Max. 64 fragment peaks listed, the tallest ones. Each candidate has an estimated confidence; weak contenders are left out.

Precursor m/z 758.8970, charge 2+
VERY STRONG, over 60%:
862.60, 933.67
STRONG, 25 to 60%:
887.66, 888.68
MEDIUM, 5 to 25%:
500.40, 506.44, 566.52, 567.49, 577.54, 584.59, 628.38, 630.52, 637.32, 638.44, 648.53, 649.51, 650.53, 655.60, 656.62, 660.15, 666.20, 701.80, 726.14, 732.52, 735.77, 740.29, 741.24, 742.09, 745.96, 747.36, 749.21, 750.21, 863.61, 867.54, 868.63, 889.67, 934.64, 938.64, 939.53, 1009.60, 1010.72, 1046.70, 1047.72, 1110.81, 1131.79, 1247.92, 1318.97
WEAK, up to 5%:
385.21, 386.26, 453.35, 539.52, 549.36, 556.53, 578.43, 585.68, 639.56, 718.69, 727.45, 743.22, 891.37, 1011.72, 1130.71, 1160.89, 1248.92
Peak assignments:
m/z 650.53: y6
m/z 862.60: y8 +PD
m/z 933.67: y9 +A
m/z 1046.70: y10 +L
m/z 1160.89: y11 +N
m/z 1247.92: y12 +S
m/z 1318.97: y13 +A
m/z 660.15: y13++
m/z 584.59: b6
m/z 655.60: b7 +A
m/z 867.54: b9 +PD
m/z 453.35: b5-H2O
m/z 566.52: b6-H2O
m/z 567.49: b6-NH3
m/z 556.53: a6
m/z 750.21: precursor-H2O++
m/z 585.68: b6 isotope
m/z 656.62: b7 isotope
m/z 863.61: y8 isotope
m/z 934.64: y9 isotope
m/z 1047.72: y10 isotope
m/z 1248.92: y12 isotope
Peptide: VVASNLAPDSTTVDK
Confidence in the match: very high, 99%
PTMs: none; Chemical formula: C64H109N17O25; Precursor neutral mass: 1515.779 Da; Order taken from the database: P8-D9, S10-K15

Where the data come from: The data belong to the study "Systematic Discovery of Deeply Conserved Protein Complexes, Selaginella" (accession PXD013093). Species of origin: Selaginella moellendorffii. Sample conditions: run type: fraction series; material: green tissue; extract: native protein extract, size exclusion chromatography; fraction: SEC fraction 12. The protease here was trypsin. The instrument in this experiment was Orbitrap Fusion Lumos. Fragment masses are of low resolution, good to about 0.5 m/z.